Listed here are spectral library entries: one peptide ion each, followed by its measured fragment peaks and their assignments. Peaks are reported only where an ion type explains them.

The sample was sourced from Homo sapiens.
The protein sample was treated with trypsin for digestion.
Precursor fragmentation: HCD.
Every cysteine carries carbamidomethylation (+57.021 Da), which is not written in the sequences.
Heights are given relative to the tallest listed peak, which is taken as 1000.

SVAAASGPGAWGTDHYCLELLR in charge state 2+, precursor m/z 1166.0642
894.4304: 1000 y15^2+, 1376.6636: 947 y11, 922.9406: 737 y16^2+, 1103.5656: 666 y8, 258.1455: 658 b3
1562.7429: 633 y12, 175.1194: 579 y1, 329.1829: 480 b4, 966.4598: 437 y17^2+, 187.1081: 412 b2
803.4470: 405 y6, 1001.9778: 388 y18^2+, 1788.8558: 351 y15 M+1, 382.2088: 348 b5-H2O, 1157.0609: 315 parent-H2O^2+
401.2874: 292 y3, 1037.4904: 285 y19^2+, 1787.8444: 279 y15, 1073.0127: 277 y20^2+, 1931.8834: 264 y17
159.1128: 236 a2, 1844.8668: 231 y16, 769.3791: 219 b10, 530.3292: 216 y4, 1218.5898: 186 y9
781.8694: 180 y12^2+, 400.2191: 180 b5, 1633.7736: 171 y13, 311.1711: 165 b4-H2O, 643.4128: 161 y5
288.2032: 158 y2, 469.2415: 99 b6-H2O, 1064.5092: 93 y20-NH3^2+, 751.3663: 92 b10-H2O, 957.4506: 82 y17-H2O^2+
1319.6364: 78 y10, 680.3351: 75 b9-H2O, 885.4224: 75 y15-H2O^2+, 283.1404: 72 internal GPGA, 110.0717: 72 imm H
845.9042: 64 y14^2+, 817.3934: 60 y13^2+, 214.1194: 59 internal AAA, 301.1871: 59 a4, 212.1026: 58 internal GPG
372.2245: 57 a5, 145.0603: 55 internal SG, 914.4389: 53 y16-NH3^2+, 299.1342: 51 internal SGPG, 955.4559: 49 b11
Certainty: near certain, 99%